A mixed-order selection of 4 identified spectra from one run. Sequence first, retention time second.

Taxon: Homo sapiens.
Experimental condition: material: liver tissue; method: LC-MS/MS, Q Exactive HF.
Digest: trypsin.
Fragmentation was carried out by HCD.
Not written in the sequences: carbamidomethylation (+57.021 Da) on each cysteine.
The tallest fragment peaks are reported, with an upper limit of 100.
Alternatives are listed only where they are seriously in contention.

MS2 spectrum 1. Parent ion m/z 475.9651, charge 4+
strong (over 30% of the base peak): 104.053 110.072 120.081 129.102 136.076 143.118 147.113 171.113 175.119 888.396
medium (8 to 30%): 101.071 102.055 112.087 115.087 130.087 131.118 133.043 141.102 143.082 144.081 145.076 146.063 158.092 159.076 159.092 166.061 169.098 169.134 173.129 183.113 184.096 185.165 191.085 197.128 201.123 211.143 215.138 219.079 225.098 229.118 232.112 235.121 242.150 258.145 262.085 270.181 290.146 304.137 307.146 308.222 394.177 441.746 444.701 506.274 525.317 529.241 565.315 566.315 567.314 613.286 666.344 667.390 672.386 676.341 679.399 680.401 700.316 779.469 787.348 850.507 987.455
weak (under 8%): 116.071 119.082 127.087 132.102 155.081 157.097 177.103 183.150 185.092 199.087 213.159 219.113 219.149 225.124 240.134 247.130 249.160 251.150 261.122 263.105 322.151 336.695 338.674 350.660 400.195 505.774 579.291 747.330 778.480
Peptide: MSPHSLTCVTSSHWDR (0.99)
Peaks accounted for: 175.119: y1, 290.146: y2, 613.286: y4, 307.146: y4²⁺, 700.316: y5, 350.660: y5²⁺, 787.348: y6, 394.177: y6²⁺, 888.396: y7, 444.701: y7²⁺, 987.455: y8, 529.241: y13³⁺, 219.079: b2, 158.092: y1-NH3, 191.085: a2, 322.151: int(SPH), 104.053: Imm-M, 110.072: Imm-H, 112.087: Imm-R-NH3, 133.043: Imm-C(cam), 159.092: Imm-W
Retention time: 40.6 min

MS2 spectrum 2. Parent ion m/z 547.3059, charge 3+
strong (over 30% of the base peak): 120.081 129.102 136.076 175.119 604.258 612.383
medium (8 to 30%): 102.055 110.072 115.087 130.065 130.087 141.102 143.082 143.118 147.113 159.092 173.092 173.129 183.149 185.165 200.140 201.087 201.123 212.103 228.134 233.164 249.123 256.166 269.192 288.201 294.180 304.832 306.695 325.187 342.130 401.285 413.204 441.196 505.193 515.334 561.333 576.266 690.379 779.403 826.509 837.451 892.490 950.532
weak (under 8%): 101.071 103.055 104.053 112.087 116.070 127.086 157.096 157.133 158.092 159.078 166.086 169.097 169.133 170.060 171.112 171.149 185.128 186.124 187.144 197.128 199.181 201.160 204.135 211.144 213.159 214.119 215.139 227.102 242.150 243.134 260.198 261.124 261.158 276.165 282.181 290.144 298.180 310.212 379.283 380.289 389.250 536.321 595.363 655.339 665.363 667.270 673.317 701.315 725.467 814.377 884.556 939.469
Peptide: YPEDVPITLPNLLR (0.99)
Peaks accounted for: 175.119: y1, 288.201: y2, 401.285: y3, 515.334: y4, 612.383: y5, 306.695: y5²⁺, 725.467: y6, 826.509: y7, 261.124: b2, 505.193: b4, 604.258: b5, 701.315: b6, 158.092: y1-NH3, 298.180: y5-NH3²⁺, 576.266: a5, 673.317: a6, 310.212: int(VPI), 325.187: int(LPN), 342.130: int(PED), 441.196: int(PEDV), 102.055: Imm-E, 112.087: Imm-R-NH3, 136.076: Imm-Y
Retention time: 89.7 min

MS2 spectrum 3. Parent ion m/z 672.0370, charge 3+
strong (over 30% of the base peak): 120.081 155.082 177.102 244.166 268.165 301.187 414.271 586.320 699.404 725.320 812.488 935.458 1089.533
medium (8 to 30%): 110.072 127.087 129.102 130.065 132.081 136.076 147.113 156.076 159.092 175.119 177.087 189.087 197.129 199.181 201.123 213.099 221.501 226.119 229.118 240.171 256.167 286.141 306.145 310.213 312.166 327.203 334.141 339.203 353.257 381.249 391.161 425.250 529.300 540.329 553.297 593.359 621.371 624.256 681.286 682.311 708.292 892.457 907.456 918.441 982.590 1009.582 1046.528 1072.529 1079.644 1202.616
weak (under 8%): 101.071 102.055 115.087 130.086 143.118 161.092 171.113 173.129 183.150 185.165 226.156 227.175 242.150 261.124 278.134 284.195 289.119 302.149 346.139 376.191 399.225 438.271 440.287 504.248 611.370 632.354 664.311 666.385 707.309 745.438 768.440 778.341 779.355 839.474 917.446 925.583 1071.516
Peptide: (+43.01)-SLQDHTPLPGIIIGDIGPK (0.99)
Peaks accounted for: 147.113: y1, 244.166: y2, 301.187: y3, 414.271: y4, 529.300: y5, 586.320: y6, 699.404: y7, 812.488: y8, 982.590: y10, 1079.644: y11, 540.329: y11²⁺, 725.320: b6, 935.458: b8, 1089.533: b10, 1202.616: b11, 129.102: y1-H2O, 130.086: y1-NH3, 226.156: y2-H2O, 226.119: b2-H2O, 707.309: b6-H2O, 708.292: b6-NH3, 917.446: b8-H2O, 1071.516: b10-H2O, 127.087: int(PG-CO), 143.118: int(GI-CO), 155.082: int(PG), 171.113: int(GI), 199.181: int(II-CO), 201.123: int(DI-CO), 227.175: int(II), 229.118: int(DI), 242.150: int(LQ), 268.165: int(LPG), 284.195: int(GII), 286.141: int(IGD), 381.249: int(LPGI), 399.225: int(IIGD), 101.071: Imm-Q, 110.072: Imm-H
Retention time: 88.5 min

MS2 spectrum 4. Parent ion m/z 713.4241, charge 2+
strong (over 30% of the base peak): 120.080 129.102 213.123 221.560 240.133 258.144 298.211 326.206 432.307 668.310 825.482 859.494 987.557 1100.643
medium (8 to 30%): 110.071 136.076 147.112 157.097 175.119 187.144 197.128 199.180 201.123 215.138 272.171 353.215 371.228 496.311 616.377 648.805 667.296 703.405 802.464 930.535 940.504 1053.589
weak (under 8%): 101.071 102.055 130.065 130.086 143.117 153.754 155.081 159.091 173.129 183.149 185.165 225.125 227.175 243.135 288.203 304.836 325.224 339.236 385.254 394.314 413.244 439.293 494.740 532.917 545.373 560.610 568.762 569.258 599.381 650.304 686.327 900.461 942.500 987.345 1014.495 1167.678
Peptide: (+42.01)-VAIIGAGVSGLASIR (0.99)
Peaks accounted for: 175.119: y1, 288.203: y2, 616.377: y6, 703.405: y7, 802.464: y8, 859.494: y9, 930.535: y10, 987.557: y11, 1100.643: y12, 213.123: b2, 326.206: b3, 439.293: b4, 496.311: b5, 298.211: a3, 240.133: int(SGL-H2O), 258.144: int(SGL)
Retention time: 104.3 min